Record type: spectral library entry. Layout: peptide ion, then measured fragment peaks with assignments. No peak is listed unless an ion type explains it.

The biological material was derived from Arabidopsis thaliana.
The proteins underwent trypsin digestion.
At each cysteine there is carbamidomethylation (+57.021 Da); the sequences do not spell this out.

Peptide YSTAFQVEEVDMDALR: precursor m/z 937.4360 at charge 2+
175.12	157	y1
276.13	132	int(FQ)
334.14	266	b3-H2O
359.24	232	y3
605.30	170	y5
819.40	172	y7
948.45	323	y8
1059.47	216	y9-H2O
1077.49	999	y9
1176.56	589	y10
1304.60	502	y11
Probability correct: 99%

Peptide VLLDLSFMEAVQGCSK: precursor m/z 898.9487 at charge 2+
185.16	455	a2
201.12	126	int(LS)
213.16	539	b2
234.14	93	y2
235.11	53	int(SF)
342.20	309	int(LLD)
441.27	458	b4
451.20	458	y4
455.29	90	int(LLDL)
561.25	110	y5-H2O
562.23	126	y5-NH3
579.26	390	y5
678.32	159	y6
749.35	376	y7
878.40	374	y8
1009.45	582	y9
1156.51	498	y10
1243.54	999	y11
1356.64	309	y12
1471.65	524	y13
1584.73	272	y14
Probability correct: 99%